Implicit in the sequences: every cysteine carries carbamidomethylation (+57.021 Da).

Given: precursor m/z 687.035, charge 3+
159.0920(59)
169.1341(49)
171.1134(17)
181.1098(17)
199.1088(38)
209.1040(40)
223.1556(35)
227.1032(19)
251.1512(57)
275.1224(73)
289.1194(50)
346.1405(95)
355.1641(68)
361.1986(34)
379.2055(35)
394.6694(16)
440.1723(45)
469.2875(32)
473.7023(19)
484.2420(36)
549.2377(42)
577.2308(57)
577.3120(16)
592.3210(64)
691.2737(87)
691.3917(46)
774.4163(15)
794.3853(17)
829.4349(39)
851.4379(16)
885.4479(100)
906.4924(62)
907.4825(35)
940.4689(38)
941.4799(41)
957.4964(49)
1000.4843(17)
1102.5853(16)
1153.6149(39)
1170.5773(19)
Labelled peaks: 592.3210 b5; 906.4924 b8; 251.1512 b2; 957.4964 y8; 691.3917 b6; 941.4799 y8-NH3 M+1; 1153.6149 y10; 829.4349 y7; 940.4689 y8-NH3; 223.1556 a2; 379.2055 b3; 361.1986 b3-H2O; 469.2875 y4; 577.3120 y10++; 774.4163 b7-H2O
Peptide call: HLQVNVTNPVQCSLHGKK
ID confidence: 0.90
Mods: only the fixed ones
Chemical formula: C88H147N29O26S
Monoisotopic mass: 2058.0793 Da
Protein: Unconventional myosin-Id (MYO1D, O94832)
Species: Homo sapiens
Measured neutral mass: 2058.083 Da
Stretches of unproven order: H1-L2, V4-N5, T7-N8, P9-V10, C12-L14, H15-K18

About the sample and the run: The biological source of the sample is Homo sapiens. The sample: material: cultured colon cancer cells; method: Q Exactive LC-MS/MS. enzyme=trypsin. Frag. method: HCD.